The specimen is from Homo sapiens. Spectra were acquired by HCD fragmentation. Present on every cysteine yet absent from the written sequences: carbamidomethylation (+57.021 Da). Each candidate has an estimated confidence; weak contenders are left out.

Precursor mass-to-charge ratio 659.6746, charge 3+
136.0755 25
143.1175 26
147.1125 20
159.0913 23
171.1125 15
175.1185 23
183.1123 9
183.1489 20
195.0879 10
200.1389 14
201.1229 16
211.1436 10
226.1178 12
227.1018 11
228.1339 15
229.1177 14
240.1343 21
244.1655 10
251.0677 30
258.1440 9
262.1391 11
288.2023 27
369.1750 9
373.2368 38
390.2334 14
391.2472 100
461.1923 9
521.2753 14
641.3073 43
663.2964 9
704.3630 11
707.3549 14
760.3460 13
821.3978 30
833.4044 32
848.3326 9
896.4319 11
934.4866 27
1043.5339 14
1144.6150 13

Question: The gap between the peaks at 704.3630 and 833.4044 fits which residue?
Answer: The gap amounts to 129.0414; the matching residue is glutamate (E) at residue mass 129.0426.

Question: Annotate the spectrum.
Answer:
| m/z | ion |
|---|---|
| 143.12 | a2 |
| 147.11 | y1 |
| 159.09 | imm(W) |
| 171.11 | b2 |
| 262.14 | y2 |
| 390.23 | y3 |
| 521.28 | y4 |
| 704.36 | b6 |
| 707.35 | y5 |
| 821.40 | y6 |
| 833.40 | b7 |
| 934.49 | y7 |
| 1043.53 | b9 |
| 1144.62 | y9 |

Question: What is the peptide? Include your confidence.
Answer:
1. AVEKEFEPLLNWMKDK (confidence 99%)

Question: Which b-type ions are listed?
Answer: b2, b6, b7 and b9.

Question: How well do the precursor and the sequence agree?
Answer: The theoretical value, m/z 659.6765, yields a relative error of -2.9 ppm.

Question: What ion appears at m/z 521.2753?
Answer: The identity of the m/z 521.2753 peak is y4: the last 4 residues (MKDK), charge 1+.